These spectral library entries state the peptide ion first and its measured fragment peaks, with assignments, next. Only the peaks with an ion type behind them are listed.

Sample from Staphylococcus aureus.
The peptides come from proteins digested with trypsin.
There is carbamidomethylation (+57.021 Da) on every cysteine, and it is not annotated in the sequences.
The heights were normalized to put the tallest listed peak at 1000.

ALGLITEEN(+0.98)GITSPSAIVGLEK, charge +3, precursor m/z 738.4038
#1 m=157.098 h=87 (internal VG)
#2 m=157.134 h=213 (a2)
#3 m=171.114 h=47 (internal LG)
#4 m=185.093 h=121 (internal SP)
#5 m=185.129 h=168 (b2)
#6 m=197.129 h=58 (internal IT-H2O)
#7 m=215.140 h=156 (internal IT)
#8 m=231.098 h=77 (internal TE)
#9 m=238.119 h=58 (internal PSA-H2O)
#10 m=242.150 h=334 (b3)
#11 m=243.132 h=48 (internal LE)
#12 m=256.130 h=54 (internal PSA)
#13 m=258.146 h=68 (y2-H2O)
#14 m=276.155 h=59 (y2)
#15 m=284.198 h=87 (internal LGL)
#16 m=327.240 h=270 (a4)
#17 m=341.222 h=48 (internal AIVG)
#18 m=355.235 h=387 (b4)
#19 m=360.141 h=51 (internal TEE)
#20 m=369.217 h=73 (internal PSAI)
#21 m=387.186 h=48 (internal N(+0.98)GIT)
#22 m=446.262 h=289 (y4)
#23 m=457.272 h=606 (y9 2+)
#24 m=500.790 h=58 (y10 2+)
#25 m=525.303 h=45 (internal PSAIVG)
#26 m=545.331 h=275 (y5)
#27 m=569.370 h=41 (b6)
#28 m=658.416 h=186 (y6)
#29 m=729.453 h=197 (y7)
#30 m=816.486 h=320 (y8)
#31 m=827.460 h=64 (b8)
#32 m=913.538 h=1000 (y9)
#33 m=981.495 h=63 (b10-H2O)
#34 m=999.504 h=171 (b10)
#35 m=1000.568 h=341 (y10)
#36 m=1101.618 h=329 (y11)
#37 m=1112.589 h=52 (b11)
#38 m=1195.624 h=55 (b12-H2O)
Reliability: 0.95

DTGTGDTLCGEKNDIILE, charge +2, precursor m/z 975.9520
#1 m=148.060 h=289 (y1)
#2 m=199.180 h=304 (internal II-CO)
#3 m=217.081 h=132 (b2)
#4 m=227.176 h=418 (internal II)
#5 m=256.093 h=154 (b3-H2O)
#6 m=261.145 h=1000 (y2)
#7 m=274.104 h=100 (b3)
#8 m=343.162 h=93 (internal NDI)
#9 m=358.174 h=118 (internal KND)
#10 m=374.230 h=130 (y3)
#11 m=375.151 h=190 (b4)
#12 m=414.161 h=130 (b5-H2O)
#13 m=432.174 h=109 (b5)
#14 m=529.189 h=115 (b6-H2O)
#15 m=547.205 h=96 (b6)
#16 m=648.250 h=173 (b7)
#17 m=675.282 h=89 (b13 2+)
#18 m=723.799 h=237 (b14-H2O 2+)
#19 m=732.799 h=557 (b14 2+)
#20 m=743.323 h=185 (b8-H2O)
#21 m=761.338 h=163 (b8)
#22 m=780.335 h=324 (b15-H2O 2+)
#23 m=789.348 h=224 (b15 2+)
#24 m=836.885 h=100 (b16-H2O 2+)
#25 m=837.373 h=126 (b16-NH3 2+)
#26 m=921.367 h=115 (b9)
#27 m=1030.537 h=118 (y9)
#28 m=1089.414 h=136 (b11-H2O)
#29 m=1107.431 h=123 (b11)
#30 m=1190.572 h=196 (y10)
#31 m=1303.660 h=105 (y11)
#32 m=1349.567 h=91 (b13)
#33 m=1447.581 h=92 (b14-NH3)
#34 m=1464.589 h=497 (b14)
#35 m=1577.686 h=668 (b15)
#36 m=1690.771 h=343 (b16)
Reliability: 0.99